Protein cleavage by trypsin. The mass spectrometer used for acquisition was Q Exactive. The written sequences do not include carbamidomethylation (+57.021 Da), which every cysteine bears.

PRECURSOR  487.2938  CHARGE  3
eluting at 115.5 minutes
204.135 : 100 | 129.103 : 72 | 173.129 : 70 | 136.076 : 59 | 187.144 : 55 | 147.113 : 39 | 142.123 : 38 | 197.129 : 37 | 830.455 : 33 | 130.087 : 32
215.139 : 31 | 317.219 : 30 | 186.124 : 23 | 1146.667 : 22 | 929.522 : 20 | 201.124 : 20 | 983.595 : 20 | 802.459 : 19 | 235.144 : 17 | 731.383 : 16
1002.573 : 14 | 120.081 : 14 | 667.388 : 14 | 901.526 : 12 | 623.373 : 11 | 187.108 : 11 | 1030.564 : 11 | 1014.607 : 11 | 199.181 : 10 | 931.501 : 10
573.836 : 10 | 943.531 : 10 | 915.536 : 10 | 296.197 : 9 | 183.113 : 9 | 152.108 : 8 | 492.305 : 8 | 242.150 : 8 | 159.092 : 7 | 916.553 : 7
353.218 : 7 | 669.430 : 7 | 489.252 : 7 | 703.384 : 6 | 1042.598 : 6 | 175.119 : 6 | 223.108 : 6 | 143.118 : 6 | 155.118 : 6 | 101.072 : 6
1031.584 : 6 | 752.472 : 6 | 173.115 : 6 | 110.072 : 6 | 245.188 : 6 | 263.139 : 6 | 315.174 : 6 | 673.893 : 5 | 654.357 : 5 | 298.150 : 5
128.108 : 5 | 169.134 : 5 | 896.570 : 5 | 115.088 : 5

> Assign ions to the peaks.
* 147.113 = y1 +K
* 204.135 = y2 +G
* 317.219 = y3 +I
* 669.430 = y7
* 896.570 = y9 +AR
* 983.595 = y10 +S
* 492.305 = y10++
* 1146.667 = y11 +Y
* 573.836 = y11++
* 623.373 = y12++ +V
* 673.893 = y13++ +T
* 215.139 = b2 +IT
* 129.103 = y1-H2O
* 130.087 = y1-NH3
* 186.124 = y2-H2O
* 187.108 = y2-NH3
* 197.129 = b2-H2O
* 296.197 = b3-H2O
* 187.144 = a2
* 173.129 = internal TV-CO
* 183.113 = internal TV-H2O
* 201.124 = internal TV
* 235.144 = internal VY-CO
* 263.139 = internal VY
* 353.218 = internal PGVV
* 136.076 = imm. Y

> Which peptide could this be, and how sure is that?
* ITVYSARPGVVIGK 99%

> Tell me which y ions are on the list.
y1, y2, y3, y7, y9, y10, y11, y12 and y13.

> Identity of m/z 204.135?
The m/z 204.135 peak is y2, meaning the last 2 residues (GK), charge 1+.

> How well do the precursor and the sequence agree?
The error is +2.5 ppm relative to the theoretical m/z of 487.2926.

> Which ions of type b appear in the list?
b2.